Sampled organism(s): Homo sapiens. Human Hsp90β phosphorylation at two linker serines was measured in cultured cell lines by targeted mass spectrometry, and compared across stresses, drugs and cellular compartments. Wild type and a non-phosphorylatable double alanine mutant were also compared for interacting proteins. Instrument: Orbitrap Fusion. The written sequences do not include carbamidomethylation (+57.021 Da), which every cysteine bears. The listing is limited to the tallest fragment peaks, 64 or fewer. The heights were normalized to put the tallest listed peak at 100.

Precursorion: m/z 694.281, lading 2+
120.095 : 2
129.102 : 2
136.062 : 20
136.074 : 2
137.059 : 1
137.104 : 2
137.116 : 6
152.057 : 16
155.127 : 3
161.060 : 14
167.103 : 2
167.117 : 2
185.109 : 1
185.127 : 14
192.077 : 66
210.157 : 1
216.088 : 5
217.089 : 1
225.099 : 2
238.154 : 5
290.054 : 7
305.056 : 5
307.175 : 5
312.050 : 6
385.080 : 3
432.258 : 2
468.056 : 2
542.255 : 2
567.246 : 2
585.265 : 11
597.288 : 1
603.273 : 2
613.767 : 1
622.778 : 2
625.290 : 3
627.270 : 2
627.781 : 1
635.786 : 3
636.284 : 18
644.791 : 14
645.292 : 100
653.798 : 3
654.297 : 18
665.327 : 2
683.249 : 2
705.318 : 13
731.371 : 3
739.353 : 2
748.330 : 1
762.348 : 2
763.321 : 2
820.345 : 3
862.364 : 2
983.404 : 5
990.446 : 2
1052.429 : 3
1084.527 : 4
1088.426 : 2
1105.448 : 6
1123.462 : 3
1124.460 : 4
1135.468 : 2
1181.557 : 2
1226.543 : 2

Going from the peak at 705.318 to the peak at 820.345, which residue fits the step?
Peak-to-peak difference 115.027; matches aspartate (D), residue mass 115.027.

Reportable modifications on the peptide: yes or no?
Yes. Mods: a heavy SILAC label on R1, phosphorylation on S3 and a heavy SILAC label on R10.

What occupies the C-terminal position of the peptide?
Arginine, written R.

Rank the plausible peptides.
R[+10.0083]AS[+79.9663]YDYNQDR[+10.0083] (prob. 99%)

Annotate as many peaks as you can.
185.127 y1 +R[+10.0083]; 542.255 y4 +NQD; 705.318 y5 +Y; 820.345 y6 +D; 983.404 y7 +Y; 238.154 b2 +R[+10.0083]A; 683.249 b5 +S[+79.9663]YD; 167.117 y1-H2O; 1052.429 y8-H3PO4; 1123.462 y9-H3PO4; 307.175 b3-H3PO4; 585.265 b5-H3PO4; 748.330 b6-H3PO4; 862.364 b7-H3PO4; 1105.448 b9-H3PO4; 210.157 a2; 645.292 p-H3PO4^2; 136.074 immonium Y; 1124.460 y9-H3PO4 isotope

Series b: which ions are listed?
b2 and b5.

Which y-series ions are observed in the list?
y1, y4, y5, y6 and y7.

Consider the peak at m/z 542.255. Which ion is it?
The identity of the m/z 542.255 peak is y4: the last 4 residues (NQDR), charge 1+.

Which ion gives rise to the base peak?
The m/z 645.292 peak is p-H3PO4^2, meaning the whole peptide after loss of phosphoric acid.